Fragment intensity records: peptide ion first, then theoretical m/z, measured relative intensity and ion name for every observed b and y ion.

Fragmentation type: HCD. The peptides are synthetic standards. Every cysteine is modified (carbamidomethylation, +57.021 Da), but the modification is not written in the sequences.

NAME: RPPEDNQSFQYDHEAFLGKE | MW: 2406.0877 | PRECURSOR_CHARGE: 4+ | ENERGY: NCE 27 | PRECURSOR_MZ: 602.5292
148.060 (75) "y1"
223.634 (2) "y4^2"
240.632 (3) "b4^2"
254.161 (35) "b2"
276.155 (8) "y2"
298.145 (6) "b5^2"
333.177 (29) "y3"
351.214 (3) "b3"
355.167 (34) "b6^2"
419.196 (37) "b7^2"
446.261 (18) "y4"
462.712 (27) "b8^2"
465.738 (9) "y8^2"
480.257 (39) "b4"
495.233 (18) "y12^3"
523.251 (8) "y9^2"
524.244 (3) "y13^3"
536.246 (6) "b9^2"
566.930 (4) "y14^3"
593.329 (18) "y5"
595.283 (53) "b5"
604.783 (56) "y10^2"
664.366 (12) "y6"
668.812 (55) "y11^2"
692.313 (5) "b17^3"
709.326 (39) "b6"
742.346 (91) "y12^2"
785.862 (100) "y13^2"
793.409 (5) "y7"
837.385 (16) "b7"
849.892 (7) "y14^2"
924.417 (10) "b8"
930.468 (4) "y8"
1045.495 (7) "y9"
1208.558 (9) "y10"
$$$$

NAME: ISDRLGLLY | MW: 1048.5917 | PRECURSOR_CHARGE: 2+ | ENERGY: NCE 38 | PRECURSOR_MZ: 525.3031
182.081 (45) "y1"
201.123 (3) "b2"
295.165 (10) "y2"
472.251 (10) "b4"
585.336 (2) "b5"
642.357 (38) "b6"
734.456 (5) "y6"
755.441 (100) "b7"
849.483 (12) "y7"
868.525 (24) "b8"
936.515 (45) "y8"
$$$$

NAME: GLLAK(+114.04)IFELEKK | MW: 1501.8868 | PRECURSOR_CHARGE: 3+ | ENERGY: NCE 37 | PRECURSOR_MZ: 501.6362
147.113 (24) "y1"
171.113 (47) "b2"
275.208 (56) "y2"
284.197 (17) "b3"
355.234 (5) "b4"
397.226 (3) "y6^2"
404.250 (21) "y3"
517.334 (39) "y4"
574.837 (29) "y8^2"
597.372 (11) "b5"
610.356 (32) "y9^2"
646.377 (39) "y5"
666.898 (18) "y10^2"
710.456 (3) "b6"
793.445 (100) "y6"
906.529 (82) "y7"
1148.667 (12) "y8"
1219.704 (6) "y9"
$$$$

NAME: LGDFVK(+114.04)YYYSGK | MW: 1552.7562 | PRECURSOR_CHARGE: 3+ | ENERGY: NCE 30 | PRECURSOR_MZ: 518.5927
147.113 (12) "y1"
171.113 (23) "b2"
204.134 (34) "y2"
227.618 (2) "y4^2"
286.140 (43) "b3"
291.166 (80) "y3"
309.150 (6) "y5^2"
387.711 (3) "b6^2"
390.682 (4) "y6^2"
433.208 (22) "b4"
454.230 (100) "y4"
511.751 (41) "y7^2"
532.277 (20) "b5"
561.285 (22) "y8^2"
617.293 (83) "y5"
634.819 (14) "y9^2"
692.333 (14) "y10^2"
704.333 (1) "b11^2"
720.843 (14) "y11^2"
774.414 (12) "b6"
780.356 (92) "y6"
937.478 (6) "b7"
1022.494 (28) "y7"
1100.541 (1) "b8"
1121.563 (6) "y8"
$$$$

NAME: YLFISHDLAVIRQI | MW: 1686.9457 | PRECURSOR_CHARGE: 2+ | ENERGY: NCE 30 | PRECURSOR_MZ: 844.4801
277.155 (71) "b2"
416.262 (18) "y3"
424.223 (63) "b3"
529.346 (20) "y4"
532.814 (24) "y9^2"
537.307 (4) "b4"
576.330 (25) "y10^2"
624.339 (5) "b5"
628.414 (18) "y5"
632.872 (17) "y11^2"
699.451 (23) "y6"
706.406 (78) "y12^2"
714.904 (9) "b12^2"
761.398 (4) "b6"
762.948 (18) "y13^2"
778.933 (9) "b13^2"
812.535 (48) "y7"
876.425 (16) "b7"
927.562 (50) "y8"
989.509 (9) "b8"
1060.546 (9) "b9"
1064.621 (44) "y9"
1151.653 (100) "y10"
1159.615 (12) "b10"
1264.737 (28) "y11"
1272.699 (5) "b11"
1411.806 (18) "y12"
$$$$

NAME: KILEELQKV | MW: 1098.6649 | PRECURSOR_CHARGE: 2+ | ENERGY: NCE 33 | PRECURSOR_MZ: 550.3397
118.086 (6) "y1"
242.186 (19) "b2"
246.181 (74) "y2"
355.270 (16) "b3"
374.240 (19) "y3"
484.313 (10) "b4"
487.324 (16) "y4"
616.366 (23) "y5"
726.440 (35) "b6"
745.409 (26) "y6"
854.498 (42) "b7"
858.493 (100) "y7"
971.577 (39) "y8"
982.593 (6) "b8"
$$$$

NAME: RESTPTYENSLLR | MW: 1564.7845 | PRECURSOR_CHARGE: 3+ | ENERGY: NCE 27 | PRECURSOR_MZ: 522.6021
175.119 (14) "y1"
286.151 (5) "b2"
288.203 (19) "y2"
301.685 (3) "y5^2"
336.669 (9) "b6^2"
366.206 (1) "y6^2"
373.183 (5) "b3"
401.287 (21) "y3"
418.201 (3) "b7^2"
447.738 (11) "y7^2"
474.231 (80) "b4"
482.722 (4) "b8^2"
488.319 (40) "y4"
539.744 (1) "b9^2"
546.788 (9) "y9^2"
583.260 (6) "b10^2"
602.362 (100) "y5"
672.331 (88) "b6"
731.405 (69) "y6"
835.394 (32) "b7"
894.468 (38) "y7"
964.437 (11) "b8"
995.516 (6) "y8"
$$$$

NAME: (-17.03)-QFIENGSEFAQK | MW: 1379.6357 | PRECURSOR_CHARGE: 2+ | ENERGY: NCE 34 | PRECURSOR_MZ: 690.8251
147.113 (55) "y1"
259.108 (20) "b2"
275.171 (44) "y2"
346.208 (79) "y3"
372.192 (56) "b3"
493.277 (71) "y4"
501.234 (8) "b4"
615.277 (4) "b5"
622.320 (28) "y5"
672.299 (28) "b6"
709.352 (27) "y6"
766.373 (100) "y7"
880.416 (88) "y8"
1009.458 (56) "y9"
$$$$

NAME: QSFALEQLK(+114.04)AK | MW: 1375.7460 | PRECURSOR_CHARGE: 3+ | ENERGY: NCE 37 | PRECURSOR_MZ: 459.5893
147.113 (25) "y1"
216.098 (12) "b2"
218.150 (28) "y2"
363.166 (15) "b3"
434.203 (23) "b4"
460.288 (100) "y3"
547.287 (6) "b5"
573.372 (31) "y4"
701.430 (11) "y5"
830.473 (7) "y6"
$$$$

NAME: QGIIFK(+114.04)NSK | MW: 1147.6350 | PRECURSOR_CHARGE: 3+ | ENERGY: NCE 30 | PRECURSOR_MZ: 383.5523
147.113 (29) "y1"
186.087 (19) "b2"
234.145 (48) "y2"
295.666 (4) "y4^2"
299.171 (46) "b3"
348.188 (100) "y3"
369.201 (26) "y5^2"
412.255 (10) "b4"
425.743 (6) "y6^2"
590.326 (54) "y4"
737.394 (48) "y5"
850.478 (9) "y6"
$$$$

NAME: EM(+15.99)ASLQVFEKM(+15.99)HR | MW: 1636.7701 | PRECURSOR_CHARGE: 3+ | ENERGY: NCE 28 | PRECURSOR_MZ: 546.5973
175.119 (4) "y1"
277.085 (3) "b2"
294.158 (1) "y4^2"
312.178 (2) "y2"
358.679 (1) "y5^2"
432.213 (8) "y6^2"
459.213 (3) "y3"
481.747 (8) "y7^2"
545.777 (20) "y8^2"
587.308 (3) "y4"
602.319 (28) "y9^2"
645.835 (55) "y10^2"
681.353 (100) "y11^2"
716.351 (4) "y5"
754.871 (2) "y12^2"
863.419 (9) "y6"
962.488 (4) "y7"
$$$$